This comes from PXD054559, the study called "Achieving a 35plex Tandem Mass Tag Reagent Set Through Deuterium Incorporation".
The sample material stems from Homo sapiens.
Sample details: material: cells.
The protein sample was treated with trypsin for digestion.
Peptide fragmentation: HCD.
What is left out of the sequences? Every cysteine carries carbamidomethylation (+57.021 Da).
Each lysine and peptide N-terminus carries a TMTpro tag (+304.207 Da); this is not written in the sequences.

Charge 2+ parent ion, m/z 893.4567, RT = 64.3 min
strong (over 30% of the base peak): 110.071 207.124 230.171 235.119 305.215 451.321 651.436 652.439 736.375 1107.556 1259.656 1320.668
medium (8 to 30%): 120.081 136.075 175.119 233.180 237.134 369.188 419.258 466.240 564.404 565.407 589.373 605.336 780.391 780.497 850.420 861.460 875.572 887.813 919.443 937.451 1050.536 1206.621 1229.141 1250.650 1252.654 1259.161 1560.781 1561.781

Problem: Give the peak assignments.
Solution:
imm H: 110.07
whole tag: 305.22
y(3): 369.19
b(1): 419.26
y(4): 466.24
b(2): 605.34
b(3): 736.38
b(4): 850.42
b(5)-H2O: 919.44
b(5): 937.45
b(6): 1050.54
b(7): 1107.56
b(8): 1206.62
b(9): 1320.67

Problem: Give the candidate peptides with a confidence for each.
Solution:
  NWMNSLGVNPHVN 99%

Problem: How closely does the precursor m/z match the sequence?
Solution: A theoretical m/z of 893.4549 puts the error at +2.0 ppm.

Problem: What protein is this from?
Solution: Plastin-3 (PLS3, P13797), residues 405 to 417.

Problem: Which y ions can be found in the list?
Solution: y3 and y4.

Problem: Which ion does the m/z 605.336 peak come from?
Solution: Peak m/z 605.336 -> b(2): the first 2 residues (NW), charge 1+.